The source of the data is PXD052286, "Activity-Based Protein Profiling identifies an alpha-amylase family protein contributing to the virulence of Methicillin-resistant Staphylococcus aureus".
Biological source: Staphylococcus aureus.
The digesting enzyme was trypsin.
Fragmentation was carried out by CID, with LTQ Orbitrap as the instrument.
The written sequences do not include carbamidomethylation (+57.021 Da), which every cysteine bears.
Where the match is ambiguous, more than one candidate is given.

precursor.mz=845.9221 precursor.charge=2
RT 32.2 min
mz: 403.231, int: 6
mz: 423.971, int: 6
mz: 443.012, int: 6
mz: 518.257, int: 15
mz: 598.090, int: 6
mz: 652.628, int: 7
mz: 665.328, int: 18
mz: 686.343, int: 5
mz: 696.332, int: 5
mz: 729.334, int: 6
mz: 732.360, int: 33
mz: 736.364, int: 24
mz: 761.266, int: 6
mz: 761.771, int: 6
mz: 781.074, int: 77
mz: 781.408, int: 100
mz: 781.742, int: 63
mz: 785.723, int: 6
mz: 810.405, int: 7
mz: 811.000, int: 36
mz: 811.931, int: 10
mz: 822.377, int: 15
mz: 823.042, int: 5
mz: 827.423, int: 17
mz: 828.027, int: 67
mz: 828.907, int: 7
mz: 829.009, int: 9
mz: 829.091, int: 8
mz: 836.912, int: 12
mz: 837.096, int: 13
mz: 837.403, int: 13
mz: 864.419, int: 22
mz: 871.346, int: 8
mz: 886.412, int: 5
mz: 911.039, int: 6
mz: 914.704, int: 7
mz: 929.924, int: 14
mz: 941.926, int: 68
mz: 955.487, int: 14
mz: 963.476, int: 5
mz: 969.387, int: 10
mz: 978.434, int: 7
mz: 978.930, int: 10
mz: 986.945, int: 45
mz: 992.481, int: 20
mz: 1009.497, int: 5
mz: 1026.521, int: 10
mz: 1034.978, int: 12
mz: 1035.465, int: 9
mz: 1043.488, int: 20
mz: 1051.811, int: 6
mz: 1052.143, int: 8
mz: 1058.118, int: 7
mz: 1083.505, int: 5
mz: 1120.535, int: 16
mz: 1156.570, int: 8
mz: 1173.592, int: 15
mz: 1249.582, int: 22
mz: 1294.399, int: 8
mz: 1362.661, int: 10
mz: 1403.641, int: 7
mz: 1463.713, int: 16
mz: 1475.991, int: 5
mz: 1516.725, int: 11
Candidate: NITLEQQQAFDDIR (confidence 99%)
Molecular formula: C72H115N21O26
Monoisotopic mass: 1689.8322 Da
Precursor error: -1.5 ppm
Fragment annotation: 403.231 = y3; 518.257 = y4; 665.328 = y5; 736.364 = y6; 864.419 = y7; 992.481 = y8; 1120.535 = y9; 1249.582 = y10; 1362.661 = y11; 1463.713 = y12; 732.360 = y12²⁺; 827.423 = b7; 955.487 = b8; 1026.521 = b9; 1173.592 = b10; 1403.641 = b12; 1516.725 = b13; 810.405 = b7-NH3; 1009.497 = b9-NH3; 1156.570 = b10-NH3; 836.912 = p-H2O²⁺; 837.403 = p-NH3²⁺